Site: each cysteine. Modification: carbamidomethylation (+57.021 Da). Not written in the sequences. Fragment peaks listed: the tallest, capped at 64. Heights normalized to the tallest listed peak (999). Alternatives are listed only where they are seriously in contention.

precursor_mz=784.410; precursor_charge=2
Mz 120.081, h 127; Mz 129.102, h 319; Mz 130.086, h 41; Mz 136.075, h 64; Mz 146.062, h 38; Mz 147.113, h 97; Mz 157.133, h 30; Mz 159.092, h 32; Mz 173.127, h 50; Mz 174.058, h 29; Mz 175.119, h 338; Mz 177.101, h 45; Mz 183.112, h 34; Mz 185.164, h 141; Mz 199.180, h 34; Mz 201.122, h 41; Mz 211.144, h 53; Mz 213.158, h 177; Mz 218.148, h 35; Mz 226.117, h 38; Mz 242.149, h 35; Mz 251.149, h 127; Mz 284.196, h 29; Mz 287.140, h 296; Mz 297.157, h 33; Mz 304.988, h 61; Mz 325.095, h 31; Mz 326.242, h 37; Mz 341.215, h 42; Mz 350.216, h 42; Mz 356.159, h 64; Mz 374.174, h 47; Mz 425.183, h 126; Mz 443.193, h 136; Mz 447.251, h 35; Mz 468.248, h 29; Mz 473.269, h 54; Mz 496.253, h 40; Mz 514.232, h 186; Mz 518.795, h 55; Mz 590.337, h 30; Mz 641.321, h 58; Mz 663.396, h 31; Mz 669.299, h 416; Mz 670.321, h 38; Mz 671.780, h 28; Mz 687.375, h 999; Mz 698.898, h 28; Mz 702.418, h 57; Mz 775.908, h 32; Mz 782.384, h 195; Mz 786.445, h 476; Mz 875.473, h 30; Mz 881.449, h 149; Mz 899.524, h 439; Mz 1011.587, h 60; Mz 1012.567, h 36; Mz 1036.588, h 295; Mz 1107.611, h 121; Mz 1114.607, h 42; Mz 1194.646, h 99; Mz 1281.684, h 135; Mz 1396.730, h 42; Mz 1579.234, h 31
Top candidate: (+42.01)-MLSSAHLVPTSVQR
Reliability: 99%
Modified residues: acetylation on the N-terminus
Theoretical neutral mass: 1566.8188 Da
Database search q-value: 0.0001
Precursor neutral mass: 1566.805 Da
Residues whose order the peaks leave open: P9-Q13
Ion assignments: 146.062 a1, 173.127 int LS-CO, 174.058 b1, 175.119 y1, 183.112 int LS-H2O, 185.164 int LV-CO, 201.122 int LS, 213.158 int LV, 251.149 int HL, 287.140 b2, 350.216 int HLV, 356.159 b3-H2O, 374.174 b3, 443.193 b4-H2O, 514.232 b5-H2O, 518.795 y9++, 669.299 b6, 687.375 y6, 775.908 parent-NH3++, 782.384 b7, 786.445 y7, 881.449 b8, 899.524 y8, 1036.588 y9, 1107.611 y10, 1194.646 y11, 1281.684 y12

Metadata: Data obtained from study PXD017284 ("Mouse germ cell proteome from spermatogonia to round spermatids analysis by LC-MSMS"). The sample was sourced from Mus musculus. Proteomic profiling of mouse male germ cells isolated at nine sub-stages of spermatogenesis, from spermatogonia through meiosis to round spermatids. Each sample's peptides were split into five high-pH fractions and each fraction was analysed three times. Lysis in urea/thiourea/SDS buffer, DTT reduction, IAM alkylation, trypsin digestion; high-pH reversed-phase fractionation into five fractions; Ultimate 3000 nanoLC with Q Exactive HF data-dependent MS/MS. Experimental condition: material: male germ cells; fraction: fraction 5. For digestion, trypsin was used. Fragment spectra were generated by HCD and measured on Q Exactive HF.